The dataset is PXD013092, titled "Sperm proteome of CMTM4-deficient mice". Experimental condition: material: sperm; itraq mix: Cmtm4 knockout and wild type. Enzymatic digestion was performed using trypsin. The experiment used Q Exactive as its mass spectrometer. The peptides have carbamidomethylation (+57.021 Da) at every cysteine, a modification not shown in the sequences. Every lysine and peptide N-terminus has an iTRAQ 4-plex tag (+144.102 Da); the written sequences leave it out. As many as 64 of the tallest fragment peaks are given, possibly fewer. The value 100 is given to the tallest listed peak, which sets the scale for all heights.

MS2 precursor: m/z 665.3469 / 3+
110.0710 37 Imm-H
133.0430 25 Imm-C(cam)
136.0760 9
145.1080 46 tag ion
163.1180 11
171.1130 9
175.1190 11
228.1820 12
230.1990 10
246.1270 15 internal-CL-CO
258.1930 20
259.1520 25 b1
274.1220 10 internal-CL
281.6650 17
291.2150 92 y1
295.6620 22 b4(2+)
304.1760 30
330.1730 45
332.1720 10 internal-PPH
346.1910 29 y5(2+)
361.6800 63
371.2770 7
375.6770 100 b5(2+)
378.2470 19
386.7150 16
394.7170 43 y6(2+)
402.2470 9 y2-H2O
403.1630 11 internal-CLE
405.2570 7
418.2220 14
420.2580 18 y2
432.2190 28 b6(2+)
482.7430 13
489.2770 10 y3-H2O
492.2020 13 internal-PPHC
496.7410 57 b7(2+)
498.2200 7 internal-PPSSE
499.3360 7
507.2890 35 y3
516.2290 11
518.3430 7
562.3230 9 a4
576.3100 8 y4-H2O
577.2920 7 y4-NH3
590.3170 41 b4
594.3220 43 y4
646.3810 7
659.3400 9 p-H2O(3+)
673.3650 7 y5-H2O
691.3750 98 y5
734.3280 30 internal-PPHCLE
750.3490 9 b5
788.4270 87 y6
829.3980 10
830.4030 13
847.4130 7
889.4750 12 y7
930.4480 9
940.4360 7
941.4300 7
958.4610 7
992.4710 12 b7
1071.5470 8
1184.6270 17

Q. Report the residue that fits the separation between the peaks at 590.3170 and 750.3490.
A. The spacing of 160.0320 matches cysteine (C) with carbamidomethylation, whose residue mass is 160.0306.

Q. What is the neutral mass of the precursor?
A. 1993.019 Da, found by subtracting 1.00728 from the m/z and multiplying the difference by 3.

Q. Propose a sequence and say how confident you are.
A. NPPHCLEITPPSSEK
Assignment confidence: 99%